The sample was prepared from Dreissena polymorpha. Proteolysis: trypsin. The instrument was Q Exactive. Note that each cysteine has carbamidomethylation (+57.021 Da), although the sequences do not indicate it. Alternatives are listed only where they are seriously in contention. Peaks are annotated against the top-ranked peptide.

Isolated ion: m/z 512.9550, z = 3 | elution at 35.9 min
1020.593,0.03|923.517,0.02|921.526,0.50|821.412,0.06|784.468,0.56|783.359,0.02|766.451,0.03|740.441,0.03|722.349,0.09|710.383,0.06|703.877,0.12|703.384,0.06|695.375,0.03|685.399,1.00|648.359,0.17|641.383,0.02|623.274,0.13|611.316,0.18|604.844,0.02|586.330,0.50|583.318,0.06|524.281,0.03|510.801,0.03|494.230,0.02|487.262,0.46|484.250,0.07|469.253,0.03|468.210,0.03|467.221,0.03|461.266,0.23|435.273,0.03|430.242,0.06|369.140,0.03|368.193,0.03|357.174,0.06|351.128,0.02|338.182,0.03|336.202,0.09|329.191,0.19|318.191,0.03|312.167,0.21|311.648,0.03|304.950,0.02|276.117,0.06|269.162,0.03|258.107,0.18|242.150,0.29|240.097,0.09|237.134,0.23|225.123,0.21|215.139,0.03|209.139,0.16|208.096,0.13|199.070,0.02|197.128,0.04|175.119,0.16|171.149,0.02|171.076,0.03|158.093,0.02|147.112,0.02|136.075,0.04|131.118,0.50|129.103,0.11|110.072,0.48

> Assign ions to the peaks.
110.072 imm(H) | 158.093 y1-17 | 175.119 y1 | 209.139 internal VH-28 | 225.123 b2-17 | 237.134 internal VH | 242.150 b2 | 258.107 internal SST-18 | 276.117 internal SST | 312.167 y3-17 | 329.191 y3 | 336.202 internal VHV | 338.182 internal TVH | 368.193 b7-18^2 | 430.242 y4 | 435.273 internal VHVV | 461.266 y9^2 | 469.253 y5-18 | 487.262 y5 | 510.801 y10^2 | 586.330 y6 | 648.359 y13^2 | 685.399 y7 | 703.384 y14-18^2 | 703.877 y14-17^2 | 766.451 y8-18 | 784.468 y8 | 921.526 y9 | 1020.593 y10

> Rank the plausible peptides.
LQSSTVHVVVGTPGR, probability 99%

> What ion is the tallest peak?
Assignment for m/z 685.399: y7, i.e. the last 7 residues (VVGTPGR), charge 1+.

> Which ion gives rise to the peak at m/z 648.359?
At m/z 648.359: y13^2, corresponding to the last 13 residues (SSTVHVVVGTPGR), charge 2+.

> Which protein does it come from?
RNA helicase (DPMN_140832, A0A9D4G8B3), residues 150 to 164.